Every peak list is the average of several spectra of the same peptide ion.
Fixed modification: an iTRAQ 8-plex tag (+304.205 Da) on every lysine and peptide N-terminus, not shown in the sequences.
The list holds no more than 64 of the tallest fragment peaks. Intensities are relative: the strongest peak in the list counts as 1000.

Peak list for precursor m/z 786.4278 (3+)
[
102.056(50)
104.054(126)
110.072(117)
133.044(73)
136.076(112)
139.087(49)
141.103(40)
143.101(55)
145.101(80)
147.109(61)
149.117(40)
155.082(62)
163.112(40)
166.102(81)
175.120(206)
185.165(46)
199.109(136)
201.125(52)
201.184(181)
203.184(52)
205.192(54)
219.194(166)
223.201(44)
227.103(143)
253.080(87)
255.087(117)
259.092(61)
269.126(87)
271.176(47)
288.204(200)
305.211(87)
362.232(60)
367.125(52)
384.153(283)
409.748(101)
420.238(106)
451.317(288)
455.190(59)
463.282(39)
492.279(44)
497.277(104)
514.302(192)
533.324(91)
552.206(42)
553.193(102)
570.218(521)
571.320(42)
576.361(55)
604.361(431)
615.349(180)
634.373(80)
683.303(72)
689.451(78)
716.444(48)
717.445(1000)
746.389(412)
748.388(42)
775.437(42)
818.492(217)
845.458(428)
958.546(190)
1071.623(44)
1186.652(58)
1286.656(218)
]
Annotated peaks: 175.120 y_1, 288.204 y_2, 514.302 y_4, 615.349 y_5, 746.389 y_6, 845.458 y_7, 958.546 y_8, 1071.623 y_9, 1186.652 y_10, 362.232 b_1, 604.361 b_3, 717.445 b_4, 1286.656 b_10, 271.176 y_2-NH3, 497.277 y_4-NH3, 463.282 a_2, 576.361 a_3, 689.451 a_4, 155.082 internal PG, 199.109 internal TP, 227.103 internal PE, 269.126 internal PGN, 384.153 internal PGND, 455.190 internal PGNDA, 570.218 internal PGNDAD, 102.056 immonium E, 104.054 immonium M, 305.211 whole tag
Suggested sequence: GEILPGNDADLLVMTPELR (confidence 99%)
PTMs: only the fixed ones | Molecular formula: C96[13C]7H173N26[15N]O33S | Bond coverage: 12 of 18 | Protein match: Isoaspartyl dipeptidase (iadA, P39377) | Position in protein: 346-364 | Protein's organism: Escherichia coli

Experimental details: The sample was taken from Escherichia coli. Fragmentation was done with HCD.